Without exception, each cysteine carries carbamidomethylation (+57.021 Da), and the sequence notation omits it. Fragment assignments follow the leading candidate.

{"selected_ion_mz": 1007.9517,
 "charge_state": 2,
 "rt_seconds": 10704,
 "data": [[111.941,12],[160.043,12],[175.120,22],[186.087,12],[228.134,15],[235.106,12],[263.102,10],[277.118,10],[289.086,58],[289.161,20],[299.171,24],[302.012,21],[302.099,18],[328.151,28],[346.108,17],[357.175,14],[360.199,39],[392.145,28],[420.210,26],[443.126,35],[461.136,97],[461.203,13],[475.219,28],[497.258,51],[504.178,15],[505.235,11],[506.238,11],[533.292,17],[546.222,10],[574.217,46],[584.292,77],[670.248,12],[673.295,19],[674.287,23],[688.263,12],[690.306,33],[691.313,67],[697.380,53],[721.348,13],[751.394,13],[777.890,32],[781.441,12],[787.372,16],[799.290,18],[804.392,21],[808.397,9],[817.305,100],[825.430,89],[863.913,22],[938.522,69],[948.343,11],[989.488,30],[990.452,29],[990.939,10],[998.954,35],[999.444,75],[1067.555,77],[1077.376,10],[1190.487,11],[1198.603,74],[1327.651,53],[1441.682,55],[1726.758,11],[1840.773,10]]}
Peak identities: 160.043 (b1+), 175.120 (y1+), 186.087 (internal-AN), 228.134 (internal-LN), 289.086 (b2+), 289.161 (y2+), 302.099 (internal-EGD), 346.108 (b3+), 360.199 (y3+), 443.126 (b4-H2O+), 461.136 (b4+), 497.258 (y4+), 504.178 (internal-NEME), 546.222 (a5+), 574.217 (b5+), 584.292 (y5+), 670.248 (b6-H2O+), 688.263 (b6+), 697.380 (y6+), 721.348 (y12++), 777.890 (y13++), 799.290 (b7-H2O+), 808.397 (y7-NH3+), 817.305 (b7+), 825.430 (y7+), 863.913 (y15++), 938.522 (y8+), 948.343 (b8+), 998.954 (precursor-H2O++), 999.444 (precursor-NH3++), 1067.555 (y9+), 1077.376 (b9+), 1190.487 (b10+), 1198.603 (y10+), 1327.651 (y11+), 1441.682 (y12+), 1726.758 (b15+), 1840.773 (b16+)
Candidate: [+27.9949]-MEGDLNEMEIQLSHANR [high, 85%]
Calculated mass: 2013.8884 Da; Precursor error: +0.2 ppm; Bond coverage: 16 of 16; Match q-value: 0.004; Observed mass: 2013.889 Da; Order not shown by the fragments: none

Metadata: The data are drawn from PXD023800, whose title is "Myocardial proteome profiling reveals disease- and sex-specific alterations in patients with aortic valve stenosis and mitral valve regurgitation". In terms of species, the sample is from Homo sapiens. Conditions of this sample: run type: pooled QC; method: Q Exactive HF-X, label-free data-dependent acquisition, unfractionated. Enzyme: trypsin. MS2 fragmentation method: HCD.